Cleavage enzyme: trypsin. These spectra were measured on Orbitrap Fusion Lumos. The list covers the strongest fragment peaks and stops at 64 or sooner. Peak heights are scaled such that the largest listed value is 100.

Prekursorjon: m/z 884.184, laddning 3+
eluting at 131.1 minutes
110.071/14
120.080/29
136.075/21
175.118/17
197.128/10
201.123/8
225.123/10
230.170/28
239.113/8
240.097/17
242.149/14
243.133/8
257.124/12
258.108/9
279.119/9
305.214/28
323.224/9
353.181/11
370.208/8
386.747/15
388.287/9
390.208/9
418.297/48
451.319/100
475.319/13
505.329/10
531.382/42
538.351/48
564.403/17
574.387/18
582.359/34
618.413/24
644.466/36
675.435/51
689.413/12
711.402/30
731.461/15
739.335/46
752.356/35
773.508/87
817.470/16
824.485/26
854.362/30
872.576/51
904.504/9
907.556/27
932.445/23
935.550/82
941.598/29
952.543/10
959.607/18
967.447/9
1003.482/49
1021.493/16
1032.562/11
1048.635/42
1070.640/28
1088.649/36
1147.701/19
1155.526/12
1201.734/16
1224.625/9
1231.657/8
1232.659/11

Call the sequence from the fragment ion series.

From precursor m/z 884.184 and charge 3+, the neutral mass comes to 2649.530 Da.

y ions read from the C-terminal end; the starting point is water plus a proton (19.018):
y1 451.319: +432.301 = K(+304.21)
y2 582.359: +131.040 = M
y3 711.402: +129.043 = E
y4 824.485: +113.083 = L/I
y5 952.543: +128.058 = Q
The gap from the last y ion to the whole peptide (MH+) is 1697.99, which corresponds to an unread stretch

b fragments, read from the N-terminus, starting with one proton (1.007):
b1 418.297: +417.290 = L/I with the terminal +304.21
b2 531.382: +113.085 = L/I
b3 644.466: +113.084 = L/I
b4 773.508: +129.042 = E
b5 872.576: +99.068 = V
b6 959.607: +87.031 = S
b7 1088.649: +129.042 = E
b8 1201.734: +113.085 = L/I

Joining the ladders at b 1201.734 and y 952.543: 497.27 = an unread stretch

Sequence with mass gaps: [TMTpro]-LLLEVSEL<497.27>QLEMK[TMTpro]. L = Leu or Ile.

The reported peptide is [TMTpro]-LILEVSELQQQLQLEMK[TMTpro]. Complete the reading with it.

497.27 Da is QQQL, whose residues add up to 497.260.
The whole peptide comes to 2649.527 Da, against 2649.530 measured.

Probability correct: 0.99
Annotated peaks:
cleaved tag 305.214
internal LQQ 370.208
b1 418.297
y1 451.319
b2 531.382
y2 582.359
b3 644.466
y3 711.402
b4 773.508
y4 824.485
b5 872.576
b6-H2O 941.598
y5 952.543
b6 959.607
b7-H2O 1070.640
b7 1088.649
b8 1201.734
Probable co-eluting peptide: [TMTpro]-GIVDQSQQAYQEAFEISK[TMTpro] (3+, m/z 883.80): b2 475.319, y2 538.351, b3 574.387, b4 689.413, b5 817.470, b6 904.504, b7 1032.562, b9 1231.657